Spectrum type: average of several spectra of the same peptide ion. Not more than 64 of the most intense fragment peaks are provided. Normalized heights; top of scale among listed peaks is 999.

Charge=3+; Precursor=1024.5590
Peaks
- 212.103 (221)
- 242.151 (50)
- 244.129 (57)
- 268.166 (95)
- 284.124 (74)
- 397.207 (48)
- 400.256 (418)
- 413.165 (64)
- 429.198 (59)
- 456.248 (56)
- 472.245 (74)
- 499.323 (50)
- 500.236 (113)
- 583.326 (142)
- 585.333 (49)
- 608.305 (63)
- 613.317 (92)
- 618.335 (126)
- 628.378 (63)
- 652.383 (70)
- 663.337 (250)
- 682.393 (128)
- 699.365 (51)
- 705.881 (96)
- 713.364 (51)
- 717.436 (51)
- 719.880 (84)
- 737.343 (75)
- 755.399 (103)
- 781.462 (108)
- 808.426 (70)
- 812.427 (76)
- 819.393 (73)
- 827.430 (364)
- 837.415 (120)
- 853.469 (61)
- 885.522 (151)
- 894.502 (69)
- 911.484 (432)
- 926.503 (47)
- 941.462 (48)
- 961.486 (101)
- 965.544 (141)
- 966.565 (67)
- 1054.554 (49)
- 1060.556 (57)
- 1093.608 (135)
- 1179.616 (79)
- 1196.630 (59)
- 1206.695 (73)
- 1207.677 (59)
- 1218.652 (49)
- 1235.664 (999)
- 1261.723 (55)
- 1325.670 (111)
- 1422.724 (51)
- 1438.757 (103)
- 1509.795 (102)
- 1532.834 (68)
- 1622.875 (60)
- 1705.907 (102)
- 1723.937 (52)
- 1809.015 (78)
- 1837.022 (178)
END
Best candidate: AELDALQAEIRDIALTIPNLPADEVPVGK
P(correct): 99%
Lower-ranked matches: none close
Modified residues: none
Chemical formula: C136H227N35O45
Calculated monoisotopic mass: 3070.6550 Da
Share of listed intensity explained: 60%
Protein match: Serine--tRNA ligase (serS, P0A8L1)
Residues: 87-115
Peak identities:
int(PN): 212.103
int(LQ): 242.151
int(PAD): 284.124
int(LPAD): 397.207
y4: 400.256
int(PADE): 413.165
b4: 429.198
y9++: 456.248
a5: 472.245
y5: 499.323
b5: 500.236
a6: 585.333
int(PNLPAD): 608.305
b6: 613.317
y12++: 618.335
b12++: 663.337
b13++: 719.880
b14++: 755.399
b16-H2O++: 853.469
y9: 911.484
b9: 941.462
b10: 1054.554
y12-NH3: 1218.652
y12: 1235.664
b12: 1325.670
b13: 1438.757
b14: 1509.795
b15: 1622.875
b16-H2O: 1705.907
b16: 1723.937
a17: 1809.015
b17: 1837.022

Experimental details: In terms of species, the sample is from Escherichia coli. The fragments were produced by HCD.